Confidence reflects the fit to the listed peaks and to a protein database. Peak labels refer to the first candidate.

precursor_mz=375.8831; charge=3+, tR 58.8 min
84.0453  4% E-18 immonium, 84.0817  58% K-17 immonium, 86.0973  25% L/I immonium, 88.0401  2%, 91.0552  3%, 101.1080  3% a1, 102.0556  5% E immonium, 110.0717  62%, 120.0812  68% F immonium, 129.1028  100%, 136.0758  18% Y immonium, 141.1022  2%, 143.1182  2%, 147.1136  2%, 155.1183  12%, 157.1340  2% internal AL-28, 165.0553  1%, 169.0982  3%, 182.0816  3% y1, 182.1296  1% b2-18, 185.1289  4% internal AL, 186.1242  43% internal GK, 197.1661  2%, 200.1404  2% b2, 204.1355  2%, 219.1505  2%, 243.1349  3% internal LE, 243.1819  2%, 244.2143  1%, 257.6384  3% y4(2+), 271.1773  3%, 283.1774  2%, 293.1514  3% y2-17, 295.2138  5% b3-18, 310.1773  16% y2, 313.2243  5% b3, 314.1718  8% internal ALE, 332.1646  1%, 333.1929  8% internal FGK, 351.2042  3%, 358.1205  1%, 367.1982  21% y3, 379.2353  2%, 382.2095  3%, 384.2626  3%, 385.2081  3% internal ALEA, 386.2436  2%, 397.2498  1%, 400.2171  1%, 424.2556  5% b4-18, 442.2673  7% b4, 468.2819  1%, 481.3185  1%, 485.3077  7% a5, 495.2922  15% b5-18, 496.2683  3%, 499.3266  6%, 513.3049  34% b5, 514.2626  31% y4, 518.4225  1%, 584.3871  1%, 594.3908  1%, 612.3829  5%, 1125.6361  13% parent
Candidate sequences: {"KALEAVFGKY": "99%"}
Mass error: +4.0 ppm; Bond coverage: 8 of 9; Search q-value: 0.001; Protein: RNA-binding motif protein, X chromosome (RBMX, P38159); Precursor neutral mass: 1124.627 Da; Order not shown by the fragments: K1-A2

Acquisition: The biological material was derived from Homo sapiens. Experimental condition: extract: MHC class I immunoprecipitated peptides. The experiment did not involve protease digestion of the sample. Spectra were acquired on orbitrap.